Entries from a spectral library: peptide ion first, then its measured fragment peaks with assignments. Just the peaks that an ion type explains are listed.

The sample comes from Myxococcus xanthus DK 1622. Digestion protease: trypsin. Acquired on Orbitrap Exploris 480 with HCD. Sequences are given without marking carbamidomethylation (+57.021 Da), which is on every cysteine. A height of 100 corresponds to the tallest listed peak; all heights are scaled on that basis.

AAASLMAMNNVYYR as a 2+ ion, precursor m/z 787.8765
1161.518	100% = y9
1030.477	96% = y8
959.440	56% = y7
828.399	35% = y6
1274.603	22% = y10
283.140	18% = b4-H2O
396.224	18% = b5-H2O
501.245	18% = y3
1361.636	15% = y11
301.151	14% = b4
338.182	13% = y2
714.357	12% = y5
414.236	12% = b5
254.149	11% = int(ASL-H2O)
527.266	11% = b6-H2O
386.241	9% = a5
600.315	8% = y4
343.197	7% = int(AASL)
545.276	7% = b6
616.314	6% = b7
272.160	5% = int(ASL)
598.304	5% = b7-H2O
1144.486	5% = y9-NH3
581.267	4% = y9 2+
517.276	4% = a6
403.198	4% = int(ASLM)
942.423	3% = y7-NH3
Posterior probability: 99%

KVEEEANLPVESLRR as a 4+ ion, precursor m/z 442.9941
428.755	100% = y7 2+
542.314	16% = y9 2+
800.381	15% = b7
380.228	12% = y6 2+
286.173	10% = y7 3+
783.352	7% = b7-NH3
615.300	7% = b5
597.295	7% = b5-H2O
420.244	7% = y7-NH3 2+
686.338	6% = b6
533.806	5% = y9-NH3 2+
486.259	4% = b4
330.694	3% = y5 2+
577.838	3% = y10 2+
682.393	3% = int(PVESLR)
266.173	2% = y4 2+
839.473	2% = y7-NH3
Posterior probability: 99%